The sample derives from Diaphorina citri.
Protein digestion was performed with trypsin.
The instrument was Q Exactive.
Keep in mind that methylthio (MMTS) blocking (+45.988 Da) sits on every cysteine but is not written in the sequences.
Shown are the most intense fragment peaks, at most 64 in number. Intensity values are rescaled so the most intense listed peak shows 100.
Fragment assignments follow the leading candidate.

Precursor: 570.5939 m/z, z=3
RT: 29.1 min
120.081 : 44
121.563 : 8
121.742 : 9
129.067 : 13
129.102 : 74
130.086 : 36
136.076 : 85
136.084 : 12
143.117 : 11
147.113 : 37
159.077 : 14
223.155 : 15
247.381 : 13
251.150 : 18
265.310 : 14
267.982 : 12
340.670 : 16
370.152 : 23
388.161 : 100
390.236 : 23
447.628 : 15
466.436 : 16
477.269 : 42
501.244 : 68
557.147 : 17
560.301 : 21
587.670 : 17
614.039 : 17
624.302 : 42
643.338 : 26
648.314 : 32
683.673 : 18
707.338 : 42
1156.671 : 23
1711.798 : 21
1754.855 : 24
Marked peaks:
- y1, 147.11
- y4, 390.24
- y5, 477.27
- y6, 624.30
- b3, 388.16
- b4, 501.24
- b5, 648.31
- y1-H2O, 129.10
- y1-NH3, 130.09
- y6-CH4SO, 560.30
- y7-CH4SO, 707.34
- b3-H2O, 370.15
- int(HI-CO), 223.16
- int(HI), 251.15
- immonium F, 120.08
- immonium Y, 136.08
Likeliest peptide: SYHIFYQM[+15.9949]M[+15.9949]SGSVK 99%
Mods: oxidation on M8 and oxidation on M9; Molecular formula: C76H112N18O23S2; Precursor error: +0.6 ppm; Intensity explained: 69%; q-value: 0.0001; Measured neutral mass: 1708.760 Da